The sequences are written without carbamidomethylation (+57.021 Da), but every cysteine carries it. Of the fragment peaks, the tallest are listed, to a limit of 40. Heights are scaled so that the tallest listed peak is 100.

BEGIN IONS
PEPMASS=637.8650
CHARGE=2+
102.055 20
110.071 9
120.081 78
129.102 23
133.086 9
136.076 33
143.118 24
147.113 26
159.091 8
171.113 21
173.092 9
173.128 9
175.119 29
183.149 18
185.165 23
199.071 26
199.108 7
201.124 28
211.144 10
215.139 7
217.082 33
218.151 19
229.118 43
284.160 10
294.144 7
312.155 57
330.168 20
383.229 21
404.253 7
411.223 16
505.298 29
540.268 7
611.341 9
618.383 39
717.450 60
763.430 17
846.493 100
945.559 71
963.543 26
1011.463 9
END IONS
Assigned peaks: 147.113 (y1), 218.151 (y2), 404.253 (y4), 505.298 (y5), 618.383 (y6), 717.450 (y7), 846.493 (y8), 945.559 (y9), 217.082 (b2), 330.168 (b3), 129.102 (y1-H2O), 201.124 (y2-NH3), 199.071 (b2-H2O), 312.155 (b3-H2O), 411.223 (b4-H2O), 540.268 (b5-H2O), 102.055 (a1), 143.118 (internal VA-CO), 171.113 (internal VA), 215.139 (internal IT), 229.118 (internal VE)
Shortlist:
1) ESIVEVITSVAK (confidence 0.99)
Mods: none; Residues the ladder does not order: E1-S2, S9-V10

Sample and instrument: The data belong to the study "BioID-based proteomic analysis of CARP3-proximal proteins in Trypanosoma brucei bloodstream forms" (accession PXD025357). Material from Trypanosoma brucei was analysed. enzyme=trypsin. Instrument used: Q Exactive. Multiply charged fragments may be listed at their singly charged m/z, since the data were charge-deconvoluted.